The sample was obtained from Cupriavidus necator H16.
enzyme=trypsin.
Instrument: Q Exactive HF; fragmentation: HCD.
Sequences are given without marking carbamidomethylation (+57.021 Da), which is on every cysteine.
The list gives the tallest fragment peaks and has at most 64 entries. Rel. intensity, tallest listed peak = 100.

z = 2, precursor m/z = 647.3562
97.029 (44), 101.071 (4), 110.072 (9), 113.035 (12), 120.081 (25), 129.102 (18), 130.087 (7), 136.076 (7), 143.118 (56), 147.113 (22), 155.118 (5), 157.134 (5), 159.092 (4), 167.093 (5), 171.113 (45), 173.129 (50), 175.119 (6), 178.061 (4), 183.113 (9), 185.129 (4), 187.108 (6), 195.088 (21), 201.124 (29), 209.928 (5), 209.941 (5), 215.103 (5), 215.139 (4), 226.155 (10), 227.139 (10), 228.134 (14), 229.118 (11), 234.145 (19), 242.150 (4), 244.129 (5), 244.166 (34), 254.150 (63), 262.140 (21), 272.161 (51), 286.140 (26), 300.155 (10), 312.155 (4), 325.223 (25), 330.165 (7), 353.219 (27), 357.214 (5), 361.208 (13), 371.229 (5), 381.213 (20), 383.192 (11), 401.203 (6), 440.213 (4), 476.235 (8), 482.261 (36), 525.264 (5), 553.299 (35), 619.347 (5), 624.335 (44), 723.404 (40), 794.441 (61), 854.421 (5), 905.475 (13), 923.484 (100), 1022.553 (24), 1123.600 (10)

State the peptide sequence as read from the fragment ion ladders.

The precursor, m/z 647.3562 with charge state 2+, has neutral mass 1292.698 Da.

y ladder from the C-terminus, baseline water + proton = 19.018:
y1 147.113: +128.095 = K
y2 234.145: +87.032 = S
y3 381.213: +147.068 = F
y4 482.261: +101.048 = T
y5 553.299: +71.038 = A
y6 624.335: +71.036 = A
y7 723.404: +99.069 = V
y8 794.441: +71.037 = A
y9 923.484: +129.043 = E
y10 1022.553: +99.069 = V
y11 1123.600: +101.047 = T
End of the y ladder to MH+: 170.11 = a gap that fits A + V, or G + L/I (order open)

b ladder from the N-terminus, baseline proton = 1.007:
b2 171.113: +170.106 = a gap that fits A + V, or G + L/I (order open)
b3 272.161: +101.048 = T
b4 371.229: +99.068 = V

What the steps support is <gap 170.106>TVEAVAATFSK; they leave the rest open.

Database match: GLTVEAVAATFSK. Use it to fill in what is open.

The gap of 170.106 is GL, calculated 170.106.
Total: 1292.698 Da calculated, 1292.698 Da from the precursor.

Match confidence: 0.99
Assignments: {"120.08": "imm(F)", "129.10": "y1-H2O", "130.09": "y1-NH3", "143.12": "a2", "147.11": "y1", "171.11": "b2", "173.13": "int. TV-CO", "183.11": "int. TV-H2O", "201.12": "int. TV", "215.14": "int. LT", "229.12": "int. VE", "234.15": "y2", "242.15": "int. AVA", "244.13": "int. AAT", "244.17": "a3", "254.15": "b3-H2O", "272.16": "b3", "300.16": "int. VEA", "312.16": "int. TVE-H2O", "330.17": "int. TVE", "353.22": "b4-H2O", "371.23": "b4", "381.21": "y3", "401.20": "int. TVEA", "482.26": "y4", "553.30": "y5", "624.34": "y6", "723.40": "y7", "794.44": "y8", "905.48": "y9-H2O", "923.48": "y9", "1022.55": "y10", "1123.60": "y11"}